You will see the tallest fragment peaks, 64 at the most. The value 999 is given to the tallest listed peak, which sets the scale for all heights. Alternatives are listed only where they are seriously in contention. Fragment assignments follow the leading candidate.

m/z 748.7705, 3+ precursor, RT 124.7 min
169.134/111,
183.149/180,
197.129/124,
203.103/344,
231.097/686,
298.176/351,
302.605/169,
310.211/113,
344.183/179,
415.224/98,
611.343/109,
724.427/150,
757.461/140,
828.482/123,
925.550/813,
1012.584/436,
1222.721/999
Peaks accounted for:
1222.72: y12
925.55: y9
231.10: b2
1012.58: y10
298.18: internal PLS
203.10: a2
344.18: b3
724.43: b7
757.46: y7
197.13: internal PV
169.13: internal PV-CO
611.34: b6
415.22: b4
ID: TELAPVLVGAAPLSPADVVAVVR
Chance of being right: 0.90
Other possibilities: none
Formula: C102H174N26O30
Theoretical neutral mass: 2243.2889 Da
Share of listed intensity explained: 89%
Bond coverage: 9 of 22
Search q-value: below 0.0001
From protein: Histidine ammonia-lyase (hutH, A0AAJ6ANP9)
Residues: 2-24

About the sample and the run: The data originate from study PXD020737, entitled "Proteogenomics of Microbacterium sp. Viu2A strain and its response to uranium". Biological source: Microbacterium sp. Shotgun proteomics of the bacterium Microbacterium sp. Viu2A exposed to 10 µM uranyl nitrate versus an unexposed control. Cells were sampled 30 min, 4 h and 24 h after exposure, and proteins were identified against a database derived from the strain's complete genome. Recorded for this sample: strain: Viu2A. Cleaved with trypsin. MS/MS acquired on Q Exactive HF.